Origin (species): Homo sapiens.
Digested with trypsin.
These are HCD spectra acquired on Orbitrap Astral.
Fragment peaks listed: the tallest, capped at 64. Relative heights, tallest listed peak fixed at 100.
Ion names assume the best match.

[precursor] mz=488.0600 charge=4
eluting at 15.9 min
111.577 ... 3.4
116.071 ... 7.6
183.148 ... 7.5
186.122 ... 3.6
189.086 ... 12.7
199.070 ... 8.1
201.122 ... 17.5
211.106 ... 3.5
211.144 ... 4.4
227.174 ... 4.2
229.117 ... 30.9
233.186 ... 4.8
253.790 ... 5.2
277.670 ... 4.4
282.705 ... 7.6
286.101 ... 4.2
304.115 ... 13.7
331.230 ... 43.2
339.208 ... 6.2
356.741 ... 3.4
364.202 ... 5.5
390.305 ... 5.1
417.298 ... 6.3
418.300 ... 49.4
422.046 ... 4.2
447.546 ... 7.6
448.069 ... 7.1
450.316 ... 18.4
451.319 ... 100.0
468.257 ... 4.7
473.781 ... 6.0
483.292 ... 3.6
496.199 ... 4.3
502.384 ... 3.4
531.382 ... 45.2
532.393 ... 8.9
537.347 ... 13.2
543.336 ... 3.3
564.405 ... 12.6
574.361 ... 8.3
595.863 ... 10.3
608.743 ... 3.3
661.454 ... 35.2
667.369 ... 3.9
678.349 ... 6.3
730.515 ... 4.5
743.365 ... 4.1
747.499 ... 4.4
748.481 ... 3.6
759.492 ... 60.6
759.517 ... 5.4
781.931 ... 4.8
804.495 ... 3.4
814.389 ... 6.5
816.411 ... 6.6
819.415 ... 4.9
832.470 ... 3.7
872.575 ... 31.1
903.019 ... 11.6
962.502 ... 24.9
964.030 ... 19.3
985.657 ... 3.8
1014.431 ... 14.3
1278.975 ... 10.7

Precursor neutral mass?
Evaluating 4 × (m/z − 1.00728) gives 1948.211 Da.

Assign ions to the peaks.
* 451.319 = y1 +K[TMTpro]
* 564.405 = y2 +I
* 282.705 = y2++
* 661.454 = y3 +P
* 331.230 = y3++
* 748.481 = y4 +S
* 595.863 = y8++
* 418.300 = b1 +[TMTpro]-I
* 531.382 = b2 +I
* 759.492 = b4 +LD
* 872.575 = b5 +L
* 985.657 = b6 +I
* 473.781 = y6-H2O++
* 390.305 = a1
* 183.148 = internal-PI-CO
* 201.122 = internal-IS
* 211.144 = internal-PI
* 227.174 = internal-IL
* 229.117 = internal-LD
* 286.101 = internal-SES-H2O
* 304.115 = internal-SES

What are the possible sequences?
[TMTpro]-IILDLISESPIK[TMTpro]
How sure: 0.99

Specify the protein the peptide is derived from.
Heterogeneous nuclear ribonucleoprotein K (HNRNPK, P61978), residues 208 to 219.

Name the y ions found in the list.
y1, y2, y3, y4 and y8.

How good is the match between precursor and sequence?
The computed m/z is 488.0599; the error is therefore +0.2 ppm.

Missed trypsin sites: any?
It has none.